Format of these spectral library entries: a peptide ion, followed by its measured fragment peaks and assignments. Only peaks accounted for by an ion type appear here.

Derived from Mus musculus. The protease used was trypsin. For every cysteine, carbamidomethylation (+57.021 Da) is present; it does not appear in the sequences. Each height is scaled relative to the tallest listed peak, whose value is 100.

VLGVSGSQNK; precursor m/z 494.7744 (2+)
101.071 17 "Q immonium"
129.102 100 "y1-H2O"
130.086 34 "y1-NH3"
147.113 59 "y1"
185.165 88 "a2"
213.159 35 "b2"
261.154 13 "y2"
270.180 27 "b3"
533.270 16 "y5"
620.301 57 "y6"
776.388 91 "y8"
889.466 15 "y9"
Posterior probability: 0.99

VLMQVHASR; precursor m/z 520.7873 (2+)
101.071 9 "Q immonium"
104.053 16 "M immonium"
110.071 28 "H immonium"
175.120 26 "y1"
185.165 67 "a2"
213.160 53 "b2"
245.126 8 "y2-NH3"
260.106 16 "internal MQ"
333.188 22 "y3"
340.185 8 "y6-H2O++"
340.675 11 "y6-NH3++"
349.187 9 "y6++"
373.188 9 "internal LMQ"
414.709 43 "y7++"
470.245 51 "y4"
569.315 57 "y5"
697.375 54 "y6"
828.416 100 "y7"
941.494 12 "y8"
Posterior probability: 0.99